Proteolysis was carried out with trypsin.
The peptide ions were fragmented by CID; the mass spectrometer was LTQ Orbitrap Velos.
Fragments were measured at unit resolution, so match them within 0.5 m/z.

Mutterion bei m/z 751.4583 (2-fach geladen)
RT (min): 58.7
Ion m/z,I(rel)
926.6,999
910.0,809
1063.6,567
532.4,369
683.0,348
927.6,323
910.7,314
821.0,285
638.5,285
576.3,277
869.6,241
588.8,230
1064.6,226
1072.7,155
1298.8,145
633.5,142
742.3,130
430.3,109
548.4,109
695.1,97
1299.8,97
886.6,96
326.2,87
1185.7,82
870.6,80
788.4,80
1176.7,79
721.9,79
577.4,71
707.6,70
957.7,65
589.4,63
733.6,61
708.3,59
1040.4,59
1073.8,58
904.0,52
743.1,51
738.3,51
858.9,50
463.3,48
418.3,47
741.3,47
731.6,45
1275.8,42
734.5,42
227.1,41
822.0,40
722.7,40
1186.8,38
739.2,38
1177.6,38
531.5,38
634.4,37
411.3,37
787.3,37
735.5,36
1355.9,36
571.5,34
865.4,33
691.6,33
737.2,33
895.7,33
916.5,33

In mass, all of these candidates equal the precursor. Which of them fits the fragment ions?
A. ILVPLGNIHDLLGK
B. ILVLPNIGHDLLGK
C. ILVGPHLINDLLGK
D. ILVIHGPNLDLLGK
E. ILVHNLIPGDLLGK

Answer: D (ILVIHGPNLDLLGK). Matched b and y ions by option: 14 for A, 16 for B, 13 for C, 20 for D and 15 for E.

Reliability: 99%
Fragment matches: {"y9": 926.6, "y10": 1063.6, "y10^2": 532.4, "y9 M+1": 927.6, "y12^2": 638.5, "b5": 576.3, "y8": 869.6, "y11^2": 588.8, "y10 M+1": 1064.6, "b10": 1072.7, "b12": 1298.8, "b6": 633.5, "parent-18^2": 742.3, "y4": 430.3, "a5": 548.4, "y13^2": 695.1, "b12 M+1": 1299.8, "b3": 326.2, "b11": 1185.7, "y8 M+1": 870.6, "y11": 1176.7, "b5 M+1": 577.4, "b9": 957.7, "b10 M+1": 1073.8, "y12": 1275.8, "b2": 227.1, "b11 M+1": 1186.8, "y11 M+1": 1177.6, "b6 M+1": 634.4, "b13": 1355.9}